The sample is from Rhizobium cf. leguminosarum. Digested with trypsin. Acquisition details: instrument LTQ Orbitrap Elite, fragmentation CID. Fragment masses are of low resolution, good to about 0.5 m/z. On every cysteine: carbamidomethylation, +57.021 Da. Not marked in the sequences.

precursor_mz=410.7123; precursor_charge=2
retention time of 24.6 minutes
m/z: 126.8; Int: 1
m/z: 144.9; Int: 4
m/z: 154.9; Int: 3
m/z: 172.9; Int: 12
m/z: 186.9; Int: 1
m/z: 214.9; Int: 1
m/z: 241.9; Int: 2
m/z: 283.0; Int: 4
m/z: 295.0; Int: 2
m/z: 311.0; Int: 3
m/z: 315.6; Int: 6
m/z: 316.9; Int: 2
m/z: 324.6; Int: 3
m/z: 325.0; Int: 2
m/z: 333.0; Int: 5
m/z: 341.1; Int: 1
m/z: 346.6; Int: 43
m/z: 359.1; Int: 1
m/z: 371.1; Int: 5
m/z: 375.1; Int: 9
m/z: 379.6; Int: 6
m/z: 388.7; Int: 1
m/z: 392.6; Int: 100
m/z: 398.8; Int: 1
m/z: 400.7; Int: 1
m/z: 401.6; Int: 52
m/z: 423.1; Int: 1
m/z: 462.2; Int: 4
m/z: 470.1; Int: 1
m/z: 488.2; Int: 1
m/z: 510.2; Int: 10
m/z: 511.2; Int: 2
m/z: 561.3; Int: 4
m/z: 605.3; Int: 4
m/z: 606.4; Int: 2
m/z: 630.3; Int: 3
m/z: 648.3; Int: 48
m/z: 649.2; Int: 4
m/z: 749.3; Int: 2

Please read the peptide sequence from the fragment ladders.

Charge 2+ and m/z 410.7123 put the neutral mass of the precursor at 819.410 Da.

y series | from C-terminus | start H2O + H+ (19.018):
y2 333.0: +314.0 = tentatively K/Q + W, order unknown
y3 462.2: +129.2 = E
y4 561.3: +99.1 = V
y5 648.3: +87.0 = S
y6 749.3: +101.0 = T
Last y -> MH+ (whole peptide): 71.1 = A

The b series goes from the N-terminus, and its starting value is a proton (1.007):
b2 172.9: +171.9 = tentatively A + T, or D + G, order unknown
b? 359.1: +186.2 = tentatively W, or A + D, or E + G, or S + V, order unknown
b? 488.2: +129.1 = E
Whole peptide (MH+, less water) minus the last b ion: 314.2 = tentatively K/Q + W, order unknown

From these steps alone: ATSVE[314.0 Da].

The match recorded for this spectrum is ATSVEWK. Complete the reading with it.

WK weighs 314.174, for the gap of 314.0.
Peptide mass: 819.413 Da (calculated).

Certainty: 99%
Fragment ions: 144.9 is a2, 154.9 is b2-H2O, 172.9 is b2, 241.9 is b3-H2O, 315.6 is y5-H2O++, 324.6 is y5++, 333.0 is y2, 359.1 is b4, 375.1 is y6++, 401.6 is parent-H2O++, 462.2 is y3, 488.2 is b5, 561.3 is y4, 630.3 is y5-H2O, 648.3 is y5, 649.2 is y5 13C, 749.3 is y6